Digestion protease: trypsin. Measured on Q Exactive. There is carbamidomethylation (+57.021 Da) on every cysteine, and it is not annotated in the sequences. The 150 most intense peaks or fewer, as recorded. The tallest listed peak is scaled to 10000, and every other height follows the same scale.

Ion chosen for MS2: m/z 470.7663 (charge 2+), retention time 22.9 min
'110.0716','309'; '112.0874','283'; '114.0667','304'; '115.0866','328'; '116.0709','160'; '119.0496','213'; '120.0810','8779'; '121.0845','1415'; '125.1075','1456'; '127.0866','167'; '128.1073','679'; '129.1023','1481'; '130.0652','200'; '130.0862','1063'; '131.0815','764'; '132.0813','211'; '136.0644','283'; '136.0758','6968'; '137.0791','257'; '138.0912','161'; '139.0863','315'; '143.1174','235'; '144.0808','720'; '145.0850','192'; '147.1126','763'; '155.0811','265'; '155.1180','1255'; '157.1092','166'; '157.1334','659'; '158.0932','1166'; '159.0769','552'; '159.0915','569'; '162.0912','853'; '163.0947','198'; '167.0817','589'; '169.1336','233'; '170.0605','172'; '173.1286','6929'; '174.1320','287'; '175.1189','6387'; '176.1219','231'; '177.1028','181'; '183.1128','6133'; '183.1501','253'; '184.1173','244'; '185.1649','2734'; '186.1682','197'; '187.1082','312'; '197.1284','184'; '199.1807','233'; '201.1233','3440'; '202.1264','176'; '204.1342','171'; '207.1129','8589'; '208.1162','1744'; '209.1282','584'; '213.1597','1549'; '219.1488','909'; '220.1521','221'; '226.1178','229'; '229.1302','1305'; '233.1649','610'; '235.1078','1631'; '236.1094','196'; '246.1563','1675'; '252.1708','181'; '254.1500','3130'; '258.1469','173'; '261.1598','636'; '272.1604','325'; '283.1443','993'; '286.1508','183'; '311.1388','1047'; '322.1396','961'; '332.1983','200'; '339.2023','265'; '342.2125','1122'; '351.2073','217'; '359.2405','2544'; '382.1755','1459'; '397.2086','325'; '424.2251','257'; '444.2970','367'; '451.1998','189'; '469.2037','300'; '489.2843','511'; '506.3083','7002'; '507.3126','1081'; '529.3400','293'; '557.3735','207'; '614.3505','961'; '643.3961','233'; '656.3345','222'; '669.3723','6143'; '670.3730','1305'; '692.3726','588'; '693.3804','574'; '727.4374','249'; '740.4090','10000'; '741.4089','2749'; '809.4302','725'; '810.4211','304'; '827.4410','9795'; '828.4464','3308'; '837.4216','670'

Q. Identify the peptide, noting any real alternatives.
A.
* LSAYFLAR 0.99

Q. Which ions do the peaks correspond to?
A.
R-NH3 immonium: 112.09
F immonium: 120.08
F immonium iso1: 121.08
int SA-CO: 131.08
Y immonium: 136.08
Y immonium iso1: 137.08
y1-H2O: 157.11
y1-NH3: 158.09
int SA: 159.08
a2: 173.13
a2 iso1: 174.13
y1: 175.12
y1 iso1: 176.12
b2-H2O: 183.11
b2-H2O iso1: 184.12
b2: 201.12
b2 iso1: 202.13
int AY-CO: 207.11
int AY-CO iso1: 208.12
y2-NH3: 229.13
int FL-CO: 233.16
int AY: 235.11
int AY iso1: 236.11
y2: 246.16
b3-H2O: 254.15
int FL: 261.16
b3: 272.16
int YF-CO: 283.14
int YF: 311.14
int SAY: 322.14
int FLA: 332.20
y3-NH3: 342.21
y3: 359.24
int AYF: 382.18
int YFL: 424.23
y4-NH3: 489.28
y4: 506.31
y4 iso1: 507.31
y5: 669.37
y5 iso1: 670.37
y6: 740.41
y6 iso1: 741.41
y7-H2O: 809.43
y7-NH3: 810.42
y7: 827.44
y7 iso1: 828.45

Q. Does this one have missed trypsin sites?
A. Count: 0.

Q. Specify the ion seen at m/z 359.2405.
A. What appears at m/z 359.2405 is y3, namely the last 3 residues (LAR), charge 1+.

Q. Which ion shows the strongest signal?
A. That's y6 at m/z 740.4090, in other words the last 6 residues (AYFLAR), charge 1+.

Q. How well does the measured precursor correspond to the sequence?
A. The calculated value is m/z 470.7662, and the resulting error is +0.3 ppm.